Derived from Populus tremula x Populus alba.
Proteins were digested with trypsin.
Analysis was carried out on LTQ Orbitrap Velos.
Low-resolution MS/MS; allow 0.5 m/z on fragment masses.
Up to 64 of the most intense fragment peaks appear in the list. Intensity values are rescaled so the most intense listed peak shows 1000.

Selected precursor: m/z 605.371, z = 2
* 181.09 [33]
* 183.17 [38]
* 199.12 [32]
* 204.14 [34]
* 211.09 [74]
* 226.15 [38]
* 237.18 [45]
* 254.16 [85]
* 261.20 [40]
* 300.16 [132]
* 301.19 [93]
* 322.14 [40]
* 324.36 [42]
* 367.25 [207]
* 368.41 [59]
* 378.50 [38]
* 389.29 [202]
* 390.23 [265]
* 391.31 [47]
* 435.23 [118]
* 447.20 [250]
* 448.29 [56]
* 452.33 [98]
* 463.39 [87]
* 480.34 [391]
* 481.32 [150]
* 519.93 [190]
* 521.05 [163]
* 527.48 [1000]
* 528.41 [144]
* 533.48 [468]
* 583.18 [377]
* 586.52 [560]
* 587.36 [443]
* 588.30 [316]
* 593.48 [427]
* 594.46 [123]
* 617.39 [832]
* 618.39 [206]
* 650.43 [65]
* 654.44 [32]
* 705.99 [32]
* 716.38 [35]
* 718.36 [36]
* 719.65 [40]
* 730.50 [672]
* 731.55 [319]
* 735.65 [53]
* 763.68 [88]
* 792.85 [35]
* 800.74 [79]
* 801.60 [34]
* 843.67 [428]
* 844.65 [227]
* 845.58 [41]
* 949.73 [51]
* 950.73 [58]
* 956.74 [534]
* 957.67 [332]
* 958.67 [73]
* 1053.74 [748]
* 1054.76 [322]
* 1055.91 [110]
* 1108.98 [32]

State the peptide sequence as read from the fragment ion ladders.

The uncharged mass of the precursor at m/z 605.371 (2+) is 1208.727 Da.

y series, C-terminal end first, starting from the mass of water plus a proton (19.018):
y2 204.14: +185.12 = tentatively A + N, or G + K/Q, order unknown
y3 261.20: +57.06 = G
y4 447.20: +186.00 = W
y6 617.39: +170.19 = tentatively A + V, or G + L/I, order unknown
y7 730.50: +113.11 = L/I
y8 843.67: +113.17 = L/I
y9 956.74: +113.07 = L/I
y10 1053.74: +97.00 = P
Between the last y ion and the whole peptide (MH+): 155.99 = V with the terminal +57.02

b ladder from the N-terminus, baseline proton = 1.007:
b2 254.16: +253.15 = tentatively P + R, order unknown
b3 367.25: +113.09 = L/I
b4 480.34: +113.09 = L/I
b5 593.48: +113.14 = L/I
b6 650.43: +56.95 = G
b7 763.68: +113.25 = L/I
b8 949.73: +186.05 = W
Spacing between the final b ion and MH+ minus water: 241.99 = tentatively E + L/I, or K/Q + N, order unknown

From these steps alone: (cam)-VPLLLGLWG(185.12 Da). L = Leu or Ile.

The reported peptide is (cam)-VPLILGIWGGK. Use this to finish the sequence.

185.12 Da is GK, whose residues add up to 185.116.
The whole peptide comes to 1208.728 Da, against 1208.727 measured.

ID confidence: very likely
Peak assignments:
y10++ 527.48
y6+ 617.39
y10+ 1053.74
y7+ 730.50
y9+ 956.74
y8+ 843.67
b5+ 593.48
b4+ 480.34
y9+ iso1 957.67
y10+ iso1 1054.76
y7+ iso1 731.55
y4+ 447.20
y8+ iso1 844.65
b3+ 367.25
y6+ iso1 618.39
b4+ iso1 481.32
b5+ iso1 594.46
a4+ 452.33
b7+ 763.68
b4-NH3+ 463.39
b2+ 254.16
b6+ 650.43
b3+ iso1 368.41
y4+ iso1 448.29
a7+ 735.65
b8+ 949.73
b2-NH3+ 237.18
y3+ 261.20
a2+ 226.15
y2+ 204.14